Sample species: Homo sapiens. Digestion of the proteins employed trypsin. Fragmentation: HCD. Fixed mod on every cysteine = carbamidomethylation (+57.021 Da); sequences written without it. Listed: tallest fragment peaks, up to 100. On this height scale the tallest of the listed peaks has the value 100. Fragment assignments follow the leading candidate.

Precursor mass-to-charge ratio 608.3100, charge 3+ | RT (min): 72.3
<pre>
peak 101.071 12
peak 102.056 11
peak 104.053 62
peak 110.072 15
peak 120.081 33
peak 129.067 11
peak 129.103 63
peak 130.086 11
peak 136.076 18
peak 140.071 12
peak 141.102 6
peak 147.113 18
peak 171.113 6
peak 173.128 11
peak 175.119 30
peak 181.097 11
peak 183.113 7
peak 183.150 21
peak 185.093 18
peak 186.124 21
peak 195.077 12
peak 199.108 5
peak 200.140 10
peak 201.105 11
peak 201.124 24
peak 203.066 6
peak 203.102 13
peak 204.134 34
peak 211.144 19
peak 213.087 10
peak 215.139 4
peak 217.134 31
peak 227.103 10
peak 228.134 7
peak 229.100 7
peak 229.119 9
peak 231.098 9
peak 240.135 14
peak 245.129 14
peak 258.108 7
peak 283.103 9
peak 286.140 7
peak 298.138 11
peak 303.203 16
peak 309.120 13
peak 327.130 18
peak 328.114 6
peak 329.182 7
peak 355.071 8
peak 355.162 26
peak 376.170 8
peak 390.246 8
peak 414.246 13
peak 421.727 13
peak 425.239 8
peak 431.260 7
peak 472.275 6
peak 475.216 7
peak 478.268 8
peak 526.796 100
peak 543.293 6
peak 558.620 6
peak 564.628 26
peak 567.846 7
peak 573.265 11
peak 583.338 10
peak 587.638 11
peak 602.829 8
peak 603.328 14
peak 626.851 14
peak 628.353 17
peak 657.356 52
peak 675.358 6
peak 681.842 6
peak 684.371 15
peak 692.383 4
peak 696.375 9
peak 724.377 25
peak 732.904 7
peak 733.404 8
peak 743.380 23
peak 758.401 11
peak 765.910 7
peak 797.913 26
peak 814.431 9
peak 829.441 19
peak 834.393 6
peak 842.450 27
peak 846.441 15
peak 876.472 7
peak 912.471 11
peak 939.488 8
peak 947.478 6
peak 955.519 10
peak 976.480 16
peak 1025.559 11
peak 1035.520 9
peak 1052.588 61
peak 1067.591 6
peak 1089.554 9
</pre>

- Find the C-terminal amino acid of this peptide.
  K, lysine.

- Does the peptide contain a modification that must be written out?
  Yes. Modification(s): oxidation on M8.

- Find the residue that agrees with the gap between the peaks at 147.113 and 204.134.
  The match is glycine (G): gap 57.021, residue mass 57.021.

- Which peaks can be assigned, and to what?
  [(101.071, "imm(Q)"), (102.056, "imm(E)"), (104.053, "imm(M)"), (120.081, "imm(F)"), (129.103, "y1-18"), (130.086, "y1-17"), (147.113, "y1"), (186.124, "y2-18"), (201.105, "a2"), (204.134, "y2"), (229.100, "b2"), (303.203, "y3"), (329.182, "y6^2"), (355.162, "int(PEQ)"), (376.170, "b3"), (431.260, "y4"), (472.275, "int(TEKI)"), (475.216, "int(PFTE)"), (564.628, "y15^3"), (657.356, "y6"), (724.377, "y13^2"), (758.401, "y7"), (765.910, "y14-64^2"), (797.913, "y14^2"), (829.441, "y8"), (846.441, "y15^2"), (976.480, "y9"), (1025.559, "y10-64"), (1089.554, "y10")]

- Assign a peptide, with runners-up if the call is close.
  MPFTEKIM(ox)ATPEQVGK
Confidence: 99%